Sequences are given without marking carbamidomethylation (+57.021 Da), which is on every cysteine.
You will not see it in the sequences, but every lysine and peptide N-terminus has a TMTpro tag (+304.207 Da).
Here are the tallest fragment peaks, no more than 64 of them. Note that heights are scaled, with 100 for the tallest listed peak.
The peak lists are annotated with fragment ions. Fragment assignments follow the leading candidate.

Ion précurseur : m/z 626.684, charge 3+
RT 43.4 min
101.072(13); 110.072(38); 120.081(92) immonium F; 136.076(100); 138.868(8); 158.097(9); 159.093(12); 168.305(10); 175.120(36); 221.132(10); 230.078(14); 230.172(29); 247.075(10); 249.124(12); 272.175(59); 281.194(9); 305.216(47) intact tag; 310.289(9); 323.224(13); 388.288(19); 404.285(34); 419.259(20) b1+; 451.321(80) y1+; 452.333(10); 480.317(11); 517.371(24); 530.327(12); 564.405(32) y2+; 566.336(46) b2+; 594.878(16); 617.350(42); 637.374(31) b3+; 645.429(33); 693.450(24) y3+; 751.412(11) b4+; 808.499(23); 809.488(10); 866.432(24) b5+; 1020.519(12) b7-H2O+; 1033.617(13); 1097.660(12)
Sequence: NFANDATFEIK
Chance of being right: 99%
Close rivals: none close
PTMs: only the fixed ones
Bond coverage: 8 of 10
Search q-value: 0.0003
Protein: Pyruvate dehydrogenase E1 component subunit alpha, somatic form, mitochondrial (Pdha1, P35486)
Location: 29-39
Precursor neutral mass: 1877.030 Da

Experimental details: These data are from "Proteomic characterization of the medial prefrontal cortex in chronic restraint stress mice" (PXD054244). This one is from Mus musculus. Conditions of this sample: material: medial prefrontal cortex. Enzyme used for proteolysis: trypsin. The data come from Orbitrap Fusion Lumos.